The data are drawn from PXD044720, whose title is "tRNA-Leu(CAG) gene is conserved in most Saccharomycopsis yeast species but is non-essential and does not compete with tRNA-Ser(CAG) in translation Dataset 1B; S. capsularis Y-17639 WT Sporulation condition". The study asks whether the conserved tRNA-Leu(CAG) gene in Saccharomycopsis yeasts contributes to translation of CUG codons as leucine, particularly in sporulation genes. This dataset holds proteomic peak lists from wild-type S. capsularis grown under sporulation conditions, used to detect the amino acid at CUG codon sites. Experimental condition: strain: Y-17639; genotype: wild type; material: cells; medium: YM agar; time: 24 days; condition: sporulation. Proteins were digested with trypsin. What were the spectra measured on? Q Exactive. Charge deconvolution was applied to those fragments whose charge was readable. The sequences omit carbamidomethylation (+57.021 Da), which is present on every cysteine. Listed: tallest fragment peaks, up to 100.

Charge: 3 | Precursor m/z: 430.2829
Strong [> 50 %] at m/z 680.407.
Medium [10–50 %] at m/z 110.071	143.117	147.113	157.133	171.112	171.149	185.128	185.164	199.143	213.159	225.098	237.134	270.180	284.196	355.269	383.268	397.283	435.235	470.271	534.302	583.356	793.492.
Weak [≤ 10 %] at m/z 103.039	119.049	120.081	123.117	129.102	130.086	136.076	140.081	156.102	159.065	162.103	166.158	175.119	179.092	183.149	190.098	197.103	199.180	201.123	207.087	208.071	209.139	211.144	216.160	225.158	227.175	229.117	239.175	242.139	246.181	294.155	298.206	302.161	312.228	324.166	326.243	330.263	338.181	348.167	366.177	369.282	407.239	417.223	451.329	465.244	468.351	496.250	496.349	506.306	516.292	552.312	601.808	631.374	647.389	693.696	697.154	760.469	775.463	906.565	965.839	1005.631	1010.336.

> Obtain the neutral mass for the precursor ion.
1287.827 Da, i.e. (m/z − 1.00728) × 3.

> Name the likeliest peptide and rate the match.
IAVVILPLSHVK
Probability: 99%
Not ruled out: n/a

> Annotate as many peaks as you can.
680.407,y6
284.196,b3
185.128,b2
383.268,b4
157.133,a2
171.149,int(VV-28)
270.180,int(AVV)
534.302,int(PLSHV)
199.143,int(VV)
435.235,int(PLSH)
470.271,y4
225.098,int(SH)
213.159,int(VI)
171.112,int(AV)
185.164,int(VI-28)
793.492,y7
583.356,y5
110.071,immonium H
143.117,int(AV-28)
237.134,int(HV)
355.269,a4
147.113,y1
324.166,int(SHV)
129.102,y1-18
199.180,int(IL-28)
183.149,int(LP-28)
312.228,int(VVI)
130.086,y1-17
201.123,int(LS)
227.175,int(IL)
209.139,int(HV-28)
338.181,int(LSH)
246.181,y2
496.349,b5
326.243,int(VIL)
211.144,int(LP)
197.103,int(SH-28)
468.351,a5
207.087,int(SH-18)

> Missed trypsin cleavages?
Missed sites: 0.